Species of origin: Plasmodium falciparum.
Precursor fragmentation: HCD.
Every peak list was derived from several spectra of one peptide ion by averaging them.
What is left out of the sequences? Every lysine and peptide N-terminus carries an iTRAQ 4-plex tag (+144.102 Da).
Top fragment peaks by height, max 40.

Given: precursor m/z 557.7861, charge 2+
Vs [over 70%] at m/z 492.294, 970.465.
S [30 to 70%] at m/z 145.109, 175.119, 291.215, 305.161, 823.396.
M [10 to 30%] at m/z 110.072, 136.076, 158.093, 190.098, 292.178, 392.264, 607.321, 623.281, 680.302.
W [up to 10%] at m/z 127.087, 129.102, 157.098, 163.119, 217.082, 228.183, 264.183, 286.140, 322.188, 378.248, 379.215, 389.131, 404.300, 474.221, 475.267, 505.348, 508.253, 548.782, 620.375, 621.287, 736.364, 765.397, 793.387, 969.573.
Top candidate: FSEDGIFR, probability 0.99
Molecular formula: C48[13C]3H75N12[15N]O15
Intensity explained: 65%
Bond coverage: 7 of 7
Order not fixed by the main ion series: none
Fragment matches:
145.109	cleaved tag
158.093	y1-NH3+
175.119	y1+
217.082	int. SE
264.183	a1+
286.140	int. DGI
292.178	b1+
305.161	y2-NH3+
322.188	y2+
379.215	b2+
389.131	int. SEDG
475.267	y4-NH3+
492.294	y4+
508.253	b3+
548.782	p-H2O++
607.321	y5+
623.281	b4+
680.302	b5+
736.364	y6+
765.397	a6+
793.387	b6+
823.396	y7+